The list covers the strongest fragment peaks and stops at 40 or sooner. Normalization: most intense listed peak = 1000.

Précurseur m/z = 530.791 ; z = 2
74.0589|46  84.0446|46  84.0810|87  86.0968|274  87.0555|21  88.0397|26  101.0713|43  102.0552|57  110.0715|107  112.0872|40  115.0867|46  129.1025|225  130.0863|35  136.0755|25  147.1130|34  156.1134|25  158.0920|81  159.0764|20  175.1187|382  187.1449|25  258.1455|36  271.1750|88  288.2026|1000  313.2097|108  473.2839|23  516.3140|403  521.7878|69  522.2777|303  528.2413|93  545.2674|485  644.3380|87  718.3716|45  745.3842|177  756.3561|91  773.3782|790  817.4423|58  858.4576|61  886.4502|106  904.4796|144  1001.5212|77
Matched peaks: 175.1187: y1 +R | 288.2026: y2 +I | 516.3140: y4 +VE | 718.3716: y6 +SD | 817.4423: y7 +V | 904.4796: y8 +S | 545.2674: b5 | 644.3380: b6 +V | 773.3782: b7 +E | 158.0920: y1-17 | 271.1750: y2-17 | 528.2413: b5-17 | 756.3561: b7-17 | 745.3842: a7 | 521.7878: parent-18^2 | 522.2777: parent-17^2 | 84.0446: immonium E-18 | 86.0968: immonium L/I | 88.0397: immonium D | 102.0552: immonium E | 112.0872: immonium R-17
Proposed peptide: RSVSDVEIR
Match confidence: 99%
Mods: none; Calculated monoisotopic mass: 1059.5673 Da; Matched intensity: 80%; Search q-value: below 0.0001; Source protein: CDC48 protein (SMACR_00109, A0A8S8ZNS3); Position in protein: 768-776

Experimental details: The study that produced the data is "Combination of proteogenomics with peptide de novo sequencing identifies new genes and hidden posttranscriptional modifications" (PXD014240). The origin of the sample is Sordaria macrospora. Conditions of this sample: strain: R19027 (wild type); genotype: wild type; genome: PRJNA391581; material: mycelium; time: 7 days; medium: BMM liquid medium; method: trypsin digestion, pH 8. The digest was prepared with trypsin.